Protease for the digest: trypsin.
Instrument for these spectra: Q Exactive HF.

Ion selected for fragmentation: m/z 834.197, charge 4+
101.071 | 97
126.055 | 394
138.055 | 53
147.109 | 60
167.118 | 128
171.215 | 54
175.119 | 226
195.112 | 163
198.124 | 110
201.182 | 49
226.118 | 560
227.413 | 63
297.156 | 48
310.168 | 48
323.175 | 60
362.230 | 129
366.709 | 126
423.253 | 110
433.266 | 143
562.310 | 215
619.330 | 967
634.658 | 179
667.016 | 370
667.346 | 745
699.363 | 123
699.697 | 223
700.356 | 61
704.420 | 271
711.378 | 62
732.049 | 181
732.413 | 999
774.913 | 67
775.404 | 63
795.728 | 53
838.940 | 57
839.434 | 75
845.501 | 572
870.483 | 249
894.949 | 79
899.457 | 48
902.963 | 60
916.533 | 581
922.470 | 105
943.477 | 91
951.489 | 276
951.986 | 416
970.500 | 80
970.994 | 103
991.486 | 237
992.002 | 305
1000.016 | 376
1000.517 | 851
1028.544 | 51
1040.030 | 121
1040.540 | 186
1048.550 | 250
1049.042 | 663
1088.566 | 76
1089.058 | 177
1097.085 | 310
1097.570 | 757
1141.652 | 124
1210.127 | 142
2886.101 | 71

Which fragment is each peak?
y1 (175.119), y10 (870.483), y15++ (774.913), y16++ (838.940), y17++ (902.963), y18++ (951.489), y18+++ (634.658), y19++ (1000.016), y19+++ (667.016), y20++ (1048.550), y20+++ (699.363), y21++ (1097.085), b1 (362.230), b2 (433.266), b3 (562.310), b4 (619.330), b5 (732.413), b6 (845.501), b7 (916.533), b9 (1141.652), y19-NH3++ (991.486), y20-NH3++ (1040.030), y21-NH3++ (1088.566), a5 (704.420), int. PP-CO (167.118), int. PP (195.112), int. PQ-CO (198.124), int. PQ (226.118), int. APQ (297.156), imm Q (101.071), y19+++ isotope (667.346), y20+++ isotope (699.697), y18++ isotope (951.986), y19++ isotope (1000.517), y20-NH3++ isotope (1040.540)

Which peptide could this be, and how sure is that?
(+304.21)-GAEGILAPQPPPPQQQHQERPGAAAIGSAR, 99%

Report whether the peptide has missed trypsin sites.
None present.

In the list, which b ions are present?
b1, b2, b3, b4, b5, b6, b7 and b9.

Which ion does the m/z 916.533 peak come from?
That's b7 at m/z 916.533, in other words the first 7 residues (GAEGILA), charge 1+.

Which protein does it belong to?
Sm domain-containing protein (A0A8C2Y0R2), residues 71 to 100 (other genes whose proteins hold it: 6).